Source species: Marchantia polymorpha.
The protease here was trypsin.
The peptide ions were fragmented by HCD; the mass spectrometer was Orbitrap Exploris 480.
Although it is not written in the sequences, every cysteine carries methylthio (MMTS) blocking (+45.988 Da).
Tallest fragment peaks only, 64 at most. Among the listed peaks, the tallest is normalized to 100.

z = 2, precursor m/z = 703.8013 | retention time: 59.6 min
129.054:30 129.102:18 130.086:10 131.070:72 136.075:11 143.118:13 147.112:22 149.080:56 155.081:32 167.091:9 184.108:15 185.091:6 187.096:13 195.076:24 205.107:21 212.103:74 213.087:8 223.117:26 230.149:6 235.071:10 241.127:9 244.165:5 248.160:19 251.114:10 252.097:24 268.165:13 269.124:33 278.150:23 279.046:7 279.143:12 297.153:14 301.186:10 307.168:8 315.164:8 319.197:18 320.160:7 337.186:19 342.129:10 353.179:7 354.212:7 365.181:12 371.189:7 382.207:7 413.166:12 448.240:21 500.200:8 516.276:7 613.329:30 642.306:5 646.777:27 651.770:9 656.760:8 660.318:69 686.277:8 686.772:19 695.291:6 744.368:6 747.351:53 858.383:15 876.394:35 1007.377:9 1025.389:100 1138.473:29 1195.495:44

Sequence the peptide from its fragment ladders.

The precursor appears at m/z 703.8013 with charge 2+; its neutral mass is 1405.588 Da.

For the y series, read from the C-terminus and start from water plus a proton (19.018):
y1 147.112: +128.094 = K
y2 248.160: +101.048 = T
y3 319.197: +71.037 = A
y4 448.240: +129.043 = E
y6 660.318: +212.078 = a gap, perhaps D + P
y7 747.351: +87.033 = S
y8 876.394: +129.043 = E
y9 1025.389: +148.995 = C(+45.99)
y10 1138.473: +113.084 = L/I
y11 1195.495: +57.022 = G
MH+ exceeds the last y ion by 211.10, corresponding to a gap, perhaps N + P

The b-ion series, read from the N-terminus, with a start of 1.007 (one proton):
b2 212.103: +211.096 = a gap, perhaps N + P
b3 269.124: +57.021 = G
b4 382.207: +113.083 = L/I

Putting the steps together: (211.096 Da)GLCES(212.078 Da)EATK. This is not a full sequence. L = Leu or Ile.

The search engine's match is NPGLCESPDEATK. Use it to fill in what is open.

The gap of 211.096 is NP, calculated 211.096.
The gap of 212.078 is PD, calculated 212.080.
Its calculated mass is 1405.585 Da, and the precursor gives 1405.588.

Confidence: 99%
Identified fragments: y1-H2O = 129.102; y1-NH3 = 130.086; y1 = 147.112; PG internal = 155.081; a2 = 184.108; SP internal = 185.091; b2-NH3 = 195.076; b2 = 212.103; PD internal = 213.087; y2-H2O = 230.149; a3 = 241.127; y2 = 248.160; b3-H2O = 251.114; b3-NH3 = 252.097; PGL internal = 268.165; b3 = 269.124; CE internal = 279.046; y3-H2O = 301.186; y3 = 319.197; PDE internal = 342.129; a4 = 354.212; b4-NH3 = 365.181; b4 = 382.207; PDEA internal = 413.166; y4 = 448.240; y6-H2O = 642.306; y12(2+) = 646.777; y6 = 660.318; precursor-NH3(2+) = 695.291; y7 = 747.351; y8-H2O = 858.383; y8 = 876.394; y9-H2O = 1007.377; y9 = 1025.389; y10 = 1138.473; y11 = 1195.495